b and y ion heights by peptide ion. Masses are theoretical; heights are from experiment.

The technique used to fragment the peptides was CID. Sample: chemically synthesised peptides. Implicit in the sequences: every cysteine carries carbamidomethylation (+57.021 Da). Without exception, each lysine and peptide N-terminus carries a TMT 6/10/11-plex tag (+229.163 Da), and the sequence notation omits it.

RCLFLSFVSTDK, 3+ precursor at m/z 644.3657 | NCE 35
• 330.197,3 [b3^2]
• 340.195,2 [y4^2]
• 376.276,43 [y1]
• 386.271,1 [b1]
• 389.729,6 [y5^2]
• 403.731,7 [b4^2]
• 460.273,12 [b5^2]
• 491.303,27 [y2]
• 503.789,33 [b6^2]
• 506.779,1 [y7^2]
• 546.302,1 [b2]
• 563.321,18 [y8^2]
• 577.323,100 [b7^2]
• 592.350,37 [y3]
• 626.857,77 [b8^2]
• 659.386,1 [b3]
• 670.373,39 [b9^2]
• 679.382,100 [y4]
• 720.897,13 [b10^2]
• 778.451,67 [y5]
• 806.454,6 [b4]
• 919.539,6 [b5]
• 925.519,6 [y6]
• 1006.571,7 [b6]
• 1012.551,5 [y7]
• 1125.635,2 [y8]
• 1153.639,9 [b7]
• 1252.707,3 [b8]

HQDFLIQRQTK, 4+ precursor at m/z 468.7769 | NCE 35
• 184.118,2 [b1^2]
• 248.147,8 [b2^2]
• 297.185,7 [y5^3]
• 305.661,42 [b3^2]
• 334.880,5 [y6^3]
• 367.229,24 [b1]
• 372.575,2 [y7^3]
• 376.276,3 [y1]
• 379.195,28 [b4^2]
• 381.245,5 [y4^2]
• 421.598,7 [y8^3]
• 423.242,3 [b8^3]
• 435.737,18 [b5^2]
• 445.274,48 [y5^2]
• 459.940,10 [y9^3]
• 477.323,2 [y2]
• 492.279,2 [b6^2]
• 495.288,2 [b2]
• 499.611,1 [b10^3]
• 501.816,100 [y6^2]
• 502.626,14 [y10^3]
• 558.359,75 [y7^2]
• 605.382,2 [y3]
• 610.315,10 [b3]
• 631.893,56 [y8^2]
• 689.406,25 [y9^2]
• 753.435,1 [y10^2]
• 757.383,6 [b4]
• 870.467,3 [b5]

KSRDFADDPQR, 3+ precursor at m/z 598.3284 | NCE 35
• 400.230,31 [y3]
• 424.698,1 [y7^2]
• 473.298,3 [b4^2]
• 515.257,4 [y4]
• 639.864,20 [b7^2]
• 697.377,100 [b8^2]
• 809.933,2 [b10^2]

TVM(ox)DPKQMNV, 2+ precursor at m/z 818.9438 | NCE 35
• 331.218,3 [b1]
• 430.286,5 [b2]
• 573.833,3 [b6^2]
• 577.322,2 [b3]
• 637.863,5 [b7^2]
• 692.349,53 [b4]
• 703.383,8 [b8^2]
• 760.404,17 [b9^2]
• 789.401,1 [b5]
• 945.539,100 [y6]
• 1060.566,3 [y7]
• 1207.601,2 [y8]
• 1306.670,2 [y9]

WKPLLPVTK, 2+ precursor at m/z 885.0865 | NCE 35
• 376.276,15 [y1]
• 416.250,8 [b1]
• 477.323,24 [y2]
• 492.326,4 [b4^2]
• 548.868,9 [b5^2]
• 576.392,2 [y3]
• 597.394,1 [b6^2]
• 646.928,4 [b7^2]
• 673.445,93 [y4]
• 677.465,29 [y8^2]
• 697.452,3 [b8^2]
• 773.507,91 [b2]
• 786.529,14 [y5]
• 870.560,3 [b3]
• 899.613,3 [y6]
• 983.644,20 [b4]
• 996.665,100 [y7]
• 1096.728,59 [b5]
• 1193.781,1 [b6]
• 1292.849,16 [b7]
• 1353.923,14 [y8]
• 1393.897,9 [b8]

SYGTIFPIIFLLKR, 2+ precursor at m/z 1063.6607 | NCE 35
• 317.202,5 [b1]
• 480.266,12 [b2]
• 532.377,3 [y2]
• 537.287,18 [b3]
• 566.394,1 [y7^2]
• 614.921,3 [y8^2]
• 638.335,44 [b4]
• 645.461,6 [y3]
• 688.455,3 [y9^2]
• 744.997,1 [y10^2]
• 751.419,56 [b5]
• 758.545,11 [y4]
• 795.521,19 [y11^2]
• 824.032,8 [y12^2]
• 898.487,58 [b6]
• 905.613,15 [y5]
• 976.605,22 [b13^2]
• 995.540,76 [b7]
• 1018.697,17 [y6]
• 1108.624,6 [b8]
• 1131.781,8 [y7]
• 1221.708,17 [b9]
• 1228.834,100 [y8]
• 1368.776,7 [b10]
• 1375.903,92 [y9]
• 1481.861,4 [b11]
• 1488.987,22 [y10]
• 1590.034,15 [y11]
• 1594.945,8 [b12]
• 1647.056,22 [y12]
• 1810.119,18 [y13]
• 1952.203,14 [b13]

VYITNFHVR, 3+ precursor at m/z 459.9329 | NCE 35
• 175.119,13 [y1]
• 206.127,17 [y3^2]
• 274.187,33 [y2]
• 279.661,34 [y4^2]
• 329.239,21 [b1]
• 336.682,26 [y5^2]
• 387.206,71 [y6^2]
• 411.246,95 [y3]
• 443.748,44 [y7^2]
• 492.302,79 [b2]
• 525.280,3 [y8^2]
• 552.806,34 [b7^2]
• 558.315,65 [y4]
• 602.340,16 [b8^2]
• 605.386,100 [b3]
• 672.358,61 [y5]
• 706.434,26 [b4]
• 773.405,25 [y6]
• 820.477,34 [b5]
• 967.545,14 [b6]

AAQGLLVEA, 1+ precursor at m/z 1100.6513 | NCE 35
• 372.244,4 [b2]
• 500.303,13 [b3]
• 557.324,17 [b4]
• 670.409,49 [b5]
• 783.493,85 [b6]
• 800.451,1 [y8]
• 882.561,100 [b7]
• 1011.604,81 [b8]

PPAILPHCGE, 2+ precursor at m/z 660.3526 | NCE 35
• 365.113,12 [y3]
• 478.300,15 [b7^2]
• 495.313,4 [b3]
• 502.171,8 [y4]
• 558.315,34 [b8^2]
• 586.826,15 [b9^2]
• 599.224,56 [y5]
• 608.397,30 [b4]
• 712.308,6 [y6]
• 721.481,100 [b5]
• 818.534,4 [b6]
• 825.392,1 [y7]
• 955.593,21 [b7]
• 993.482,2 [y9]

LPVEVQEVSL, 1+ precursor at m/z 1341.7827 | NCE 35
• 539.375,7 [b3]
• 668.418,27 [b4]
• 767.486,25 [b5]
• 895.545,25 [b6]
• 999.536,13 [y9]
• 1024.588,82 [b7]
• 1123.656,100 [b8]
• 1210.688,38 [b9]

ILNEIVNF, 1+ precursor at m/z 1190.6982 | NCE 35
• 343.254,3 [b1]
• 456.338,8 [b2]
• 570.381,12 [b3]
• 699.424,61 [b4]
• 812.508,88 [b5]
• 848.451,2 [y7]
• 911.576,100 [b6]
• 1025.619,54 [b7]

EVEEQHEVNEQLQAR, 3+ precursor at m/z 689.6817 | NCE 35
• 246.156,4 [y2]
• 359.213,4 [b1]
• 372.704,1 [y6^2]
• 374.215,5 [y3]
• 458.281,5 [b2]
• 479.259,1 [y8^2]
• 487.299,7 [y4]
• 491.246,40 [b6^2]
• 543.781,3 [y9^2]
• 555.767,100 [b7^2]
• 587.324,17 [b3]
• 605.301,34 [b8^2]
• 612.310,25 [y10^2]
• 615.357,18 [y5]
• 662.323,45 [b9^2]
• 676.339,16 [y11^2]
• 716.366,28 [b4]
• 726.844,10 [b10^2]
• 740.861,4 [y12^2]
• 744.400,9 [y6]
• 790.873,18 [b11^2]
• 805.382,2 [y13^2]
• 844.425,34 [b5]
• 847.415,11 [b12^2]
• 854.916,4 [y14^2]
• 858.443,32 [y7]
• 911.444,11 [b13^2]
• 946.963,5 [b14^2]
• 957.511,45 [y8]
• 981.484,2 [b6]
• 1086.554,14 [y9]
• 1223.613,5 [y10]

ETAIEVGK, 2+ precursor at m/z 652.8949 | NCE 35
• 331.208,20 [y4^2]
• 359.213,42 [b1]
• 376.276,19 [y1]
• 433.297,80 [y2]
• 460.260,29 [b2]
• 531.298,76 [b3]
• 532.366,93 [y3]
• 661.408,52 [y4]
• 773.424,100 [b5]
• 774.492,69 [y5]
• 845.529,38 [y6]
• 872.493,54 [b6]
• 929.514,16 [b7]
• 946.577,76 [y7]